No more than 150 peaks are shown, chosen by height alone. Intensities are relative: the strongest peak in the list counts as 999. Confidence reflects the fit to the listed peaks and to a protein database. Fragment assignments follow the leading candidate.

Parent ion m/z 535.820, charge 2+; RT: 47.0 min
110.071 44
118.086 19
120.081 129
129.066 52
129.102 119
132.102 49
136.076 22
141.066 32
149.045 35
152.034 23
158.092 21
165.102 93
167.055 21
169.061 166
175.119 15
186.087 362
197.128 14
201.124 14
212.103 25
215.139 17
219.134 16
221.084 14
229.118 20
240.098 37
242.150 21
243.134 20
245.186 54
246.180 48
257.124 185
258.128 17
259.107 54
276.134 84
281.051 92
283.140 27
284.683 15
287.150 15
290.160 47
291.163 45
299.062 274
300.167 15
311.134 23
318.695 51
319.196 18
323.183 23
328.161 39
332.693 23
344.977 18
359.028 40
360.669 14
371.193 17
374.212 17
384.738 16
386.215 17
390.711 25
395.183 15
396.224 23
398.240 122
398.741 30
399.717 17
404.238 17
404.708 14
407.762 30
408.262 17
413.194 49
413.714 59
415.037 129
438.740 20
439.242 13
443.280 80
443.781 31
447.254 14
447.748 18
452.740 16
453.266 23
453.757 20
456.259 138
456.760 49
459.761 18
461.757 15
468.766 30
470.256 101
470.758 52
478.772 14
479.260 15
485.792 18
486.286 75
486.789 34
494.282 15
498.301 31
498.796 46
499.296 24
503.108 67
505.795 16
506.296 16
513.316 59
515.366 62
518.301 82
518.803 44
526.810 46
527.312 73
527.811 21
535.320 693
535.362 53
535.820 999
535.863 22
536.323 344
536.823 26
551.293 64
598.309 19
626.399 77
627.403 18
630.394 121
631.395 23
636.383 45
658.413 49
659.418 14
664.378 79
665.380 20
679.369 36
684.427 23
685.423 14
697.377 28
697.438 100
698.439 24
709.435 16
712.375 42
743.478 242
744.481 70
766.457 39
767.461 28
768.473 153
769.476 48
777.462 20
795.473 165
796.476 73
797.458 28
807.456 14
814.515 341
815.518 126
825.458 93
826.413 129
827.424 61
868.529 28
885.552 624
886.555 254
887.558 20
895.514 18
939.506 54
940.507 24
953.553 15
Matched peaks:
535.820 parent^2+
885.552 y8
186.087 b2
536.323 parent^2+ isotope
814.515 y7
886.555 y8 isotope
743.478 y6
257.124 b3
169.061 b2-NH3
456.259 internal ALDR
815.518 y7 isotope
630.394 y5
825.458 b8
443.280 y8^2+
527.312 parent-NH3^2+
744.481 y6 isotope
515.366 y4
513.316 internal DRLK
246.180 y2
526.810 parent-H2O^2+
498.796 y9-NH3^2+
712.375 b7
328.161 b4
240.098 b3-NH3
498.301 y9-H2O^2+
443.781 y8^2+ isotope
468.766 b9-NH3^2+
407.762 y7^2+
868.529 y8-NH3
797.458 a8
536.823 parent^2+ 2nd isotope
499.296 y9-NH3^2+ isotope
631.395 y5 isotope
311.134 b4-NH3
527.811 parent-NH3^2+ isotope
158.092 a2
229.118 internal LD
887.558 y8 2nd isotope
118.086 y1
408.262 y7^2+ isotope
258.128 b3 isotope
371.193 internal AALD
953.553 b9
300.167 a4
201.124 internal LD-CO
Candidates:
* GQAALDRLKV	very high, 99%
Molecular formula: C46H83N15O14
Monoisotopic mass: 1069.6244 Da
Intensity explained: 49%
Backbone bonds with an ion: 8 of 9
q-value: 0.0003
Precursor neutral mass: 1069.625 Da

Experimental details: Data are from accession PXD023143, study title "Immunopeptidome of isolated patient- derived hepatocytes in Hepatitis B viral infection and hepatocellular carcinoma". Sample source (organism): Homo sapiens. The study maps HLA class I peptides presented by primary hepatocytes isolated from liver tissue of patients with HBV infection and/or hepatocellular carcinoma, to find HBV-derived and tumour-associated antigen peptides for immunotherapy. Hepatocytes from tumour-free and tumour tissues were isolated without perfusion, HLA-I complexes were immunoprecipitated, and the eluted peptides were identified by LC-MS/MS. Sample preparation did not include digestion with a protease. Fragmentation by HCD; spectra measured on Orbitrap Fusion Lumos.